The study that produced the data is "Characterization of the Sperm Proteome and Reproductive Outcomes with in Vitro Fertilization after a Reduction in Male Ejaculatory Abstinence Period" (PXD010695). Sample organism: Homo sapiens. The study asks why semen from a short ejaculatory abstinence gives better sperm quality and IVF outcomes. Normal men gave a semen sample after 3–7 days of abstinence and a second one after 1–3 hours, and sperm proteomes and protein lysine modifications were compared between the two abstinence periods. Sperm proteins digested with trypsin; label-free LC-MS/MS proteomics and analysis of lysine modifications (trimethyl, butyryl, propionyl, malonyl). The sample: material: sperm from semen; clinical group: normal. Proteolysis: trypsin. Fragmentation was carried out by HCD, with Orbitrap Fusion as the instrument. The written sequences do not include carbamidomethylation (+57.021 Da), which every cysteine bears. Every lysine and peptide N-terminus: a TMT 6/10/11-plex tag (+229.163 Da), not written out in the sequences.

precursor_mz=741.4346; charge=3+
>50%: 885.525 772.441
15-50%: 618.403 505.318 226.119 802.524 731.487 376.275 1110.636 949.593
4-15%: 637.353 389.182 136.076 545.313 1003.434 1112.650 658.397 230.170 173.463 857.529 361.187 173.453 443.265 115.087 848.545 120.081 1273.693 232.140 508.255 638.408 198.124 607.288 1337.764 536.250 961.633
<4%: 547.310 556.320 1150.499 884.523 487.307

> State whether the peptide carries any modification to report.
No, none to report.

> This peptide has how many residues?
Its length is 15 residues.

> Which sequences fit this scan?
VTDINLPQYFAIIEK 99%

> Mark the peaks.
y(1) +K (376.275), y(2) +E (505.318), y(3) +I (618.403), y(4) +I (731.487), y(5) +A (802.524), y(6) +F (949.593), y(7) +Y (1112.650), y(9) +PQ (1337.764), b(3) +VTD (545.313), b(4) +I (658.397), b(5) +N (772.441), b(6) +L (885.525), b(8) +PQ (1110.636), b(9) +Y (1273.693), y(2)-H2O (487.307), a(6) (857.529), int PQ-CO (198.124), int PQ (226.119), int PQY (389.182), int PQYF (536.250), int PQYFA (607.288), immonium F (120.081), immonium Y (136.076), cleaved tag (230.170)

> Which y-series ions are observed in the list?
y1, y2, y3, y4, y5, y6, y7 and y9.

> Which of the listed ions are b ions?
b3, b4, b5, b6, b8 and b9.